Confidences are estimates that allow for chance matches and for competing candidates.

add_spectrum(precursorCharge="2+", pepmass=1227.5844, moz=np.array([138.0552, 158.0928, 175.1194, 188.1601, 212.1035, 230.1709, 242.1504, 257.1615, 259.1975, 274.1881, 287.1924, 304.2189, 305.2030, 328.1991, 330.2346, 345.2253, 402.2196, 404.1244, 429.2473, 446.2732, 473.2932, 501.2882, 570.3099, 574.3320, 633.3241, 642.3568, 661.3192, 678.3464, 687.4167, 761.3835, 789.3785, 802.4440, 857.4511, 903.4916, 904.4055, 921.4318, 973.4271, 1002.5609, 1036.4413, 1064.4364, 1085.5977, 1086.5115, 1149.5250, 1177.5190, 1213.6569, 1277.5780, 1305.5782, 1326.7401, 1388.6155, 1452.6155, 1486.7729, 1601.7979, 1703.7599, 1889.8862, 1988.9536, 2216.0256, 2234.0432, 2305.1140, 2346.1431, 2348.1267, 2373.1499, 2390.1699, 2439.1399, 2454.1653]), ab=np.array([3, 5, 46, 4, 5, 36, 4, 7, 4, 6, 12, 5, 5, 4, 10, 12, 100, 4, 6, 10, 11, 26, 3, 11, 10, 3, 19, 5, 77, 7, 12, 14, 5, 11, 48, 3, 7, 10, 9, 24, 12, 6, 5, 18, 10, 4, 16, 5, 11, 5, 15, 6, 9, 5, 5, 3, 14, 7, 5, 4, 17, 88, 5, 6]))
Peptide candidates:
#1 [+229.1629]-GDVC[+57.0215]QDC[+57.0215]IQM[+15.9949]VTDIQTAVR (confidence 0.99)
Elemental formula: C96[13C]4H169N28[15N]O36S3 | Error: -0.4 ppm | Intensity explained: 77% | Bonds covered: 18 of 18 | Organism: Homo sapiens | Cleavage: one end was not made by the enzyme | Order not shown by the fragments: none
Peaks accounted for:
m/z 402.2196: b2+
m/z 687.4167: y6+
m/z 904.4055: b6+
m/z 175.1194: y1+
m/z 230.1709: intact tag
m/z 501.2882: b3+
m/z 1064.4364: b7+
m/z 661.3192: b4+
m/z 1177.5190: b8+
m/z 1305.5782: b9+
m/z 1486.7729: y13-CH4SO+
m/z 802.4440: y7+
m/z 1085.5977: y10-CH4SO+
m/z 789.3785: b5+
m/z 345.2253: y3+
m/z 287.1924: b1+
m/z 1388.6155: b10-CH4SO+
m/z 903.4916: y8+
m/z 574.3320: y5+
m/z 473.2932: a3+
m/z 1213.6569: y11-CH4SO+
m/z 633.3241: a4+
m/z 446.2732: y4+
m/z 1002.5609: y9+
m/z 1036.4413: a7+
m/z 1703.7599: b13-CH4SO+
m/z 761.3835: a5+
m/z 257.1615: y2-NH3+
m/z 274.1881: y2+
m/z 429.2473: y4-NH3+
m/z 2454.1653: p+
m/z 1601.7979: y14-CH4SO+
m/z 158.0928: y1-NH3+
m/z 1326.7401: y12-CH4SO+
m/z 1149.5250: a8+
m/z 1988.9536: y17-CH4SO+
m/z 1889.8862: y16-CH4SO+
m/z 1452.6155: b10+
m/z 1277.5780: a9+
m/z 259.1975: a1+
m/z 242.1504: int(IQ)
m/z 404.1244: int(C[+57.0215]QD)
m/z 328.1991: y3-NH3+

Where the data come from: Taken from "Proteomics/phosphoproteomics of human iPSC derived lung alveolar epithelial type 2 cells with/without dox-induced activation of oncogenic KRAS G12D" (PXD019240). Sample origin: Homo sapiens. The sample: strain: iPSC line with NKX2-1 GFP and SFTPC tdTomato reporters; material: iPSC-derived alveolar epithelial type 2 cells; genotype: doxycycline-inducible KRAS G12D in AAVS1; extract: whole proteome; tmt mix: doxycycline vs vehicle. Digest: trypsin. MS used: Q Exactive HF-X. Fragment peaks have been charge-reduced to 1+ wherever their charge could be determined.